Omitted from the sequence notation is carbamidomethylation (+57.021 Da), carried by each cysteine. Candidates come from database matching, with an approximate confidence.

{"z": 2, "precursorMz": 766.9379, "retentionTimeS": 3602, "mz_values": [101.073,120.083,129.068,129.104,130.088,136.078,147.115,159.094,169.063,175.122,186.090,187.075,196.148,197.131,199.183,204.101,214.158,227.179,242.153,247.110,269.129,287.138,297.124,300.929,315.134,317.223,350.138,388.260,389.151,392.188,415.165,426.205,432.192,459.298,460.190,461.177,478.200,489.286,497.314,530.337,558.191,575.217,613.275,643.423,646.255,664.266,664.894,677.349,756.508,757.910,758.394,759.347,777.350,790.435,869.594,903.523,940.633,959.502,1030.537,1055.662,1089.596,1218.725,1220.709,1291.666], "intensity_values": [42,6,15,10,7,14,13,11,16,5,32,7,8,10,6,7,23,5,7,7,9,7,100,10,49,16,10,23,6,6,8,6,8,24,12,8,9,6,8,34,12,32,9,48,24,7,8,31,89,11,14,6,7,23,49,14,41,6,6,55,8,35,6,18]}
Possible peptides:
#1 EGQYDAIILAAAGLK (prob. 0.90)
Modified residues: none
Formula: C69H113N17O22
Calculated monoisotopic mass: 1531.8246 Da
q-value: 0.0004
Observed mass: 1531.861 Da
Order not fixed by the main ion series: E1-G2, G13-L14
Peak annotations: 101.073 -> imm(Q) | 129.068 -> internal-AG | 129.104 -> y1-H2O | 130.088 -> y1-NH3 | 136.078 -> imm(Y) | 147.115 -> y1 | 169.063 -> b2-H2O | 186.090 -> internal-GQ | 187.075 -> b2 | 199.183 -> internal-II-CO | 227.179 -> internal-II | 242.153 -> internal-AGL | 287.138 -> a3 | 297.124 -> b3-H2O | 315.134 -> b3 | 317.223 -> y3 | 350.138 -> internal-YDA | 388.260 -> y4 | 459.298 -> y5 | 460.190 -> b4-H2O | 461.177 -> b4-NH3 | 478.200 -> b4 | 530.337 -> y6 | 575.217 -> b5-H2O | 643.423 -> y7 | 646.255 -> b6-H2O | 664.266 -> b6 | 664.894 -> y13-H2O^2 | 756.508 -> y8 | 759.347 -> b7-H2O | 777.350 -> b7 | 869.594 -> y9 | 940.633 -> y10 | 1055.662 -> y11 | 1218.725 -> y12

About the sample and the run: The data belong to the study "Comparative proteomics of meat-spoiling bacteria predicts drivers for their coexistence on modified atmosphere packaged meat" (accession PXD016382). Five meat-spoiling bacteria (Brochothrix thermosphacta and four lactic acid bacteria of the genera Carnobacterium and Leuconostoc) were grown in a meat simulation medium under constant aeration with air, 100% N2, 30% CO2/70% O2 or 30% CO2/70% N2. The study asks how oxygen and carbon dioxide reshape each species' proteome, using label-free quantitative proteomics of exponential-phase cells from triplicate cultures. Recorded for this sample: material: bacterial cells; medium: meat simulation medium; time: exponential growth phase. Peptides were generated by digestion with trypsin. Instrument: Q Exactive HF-X; fragmentation: HCD.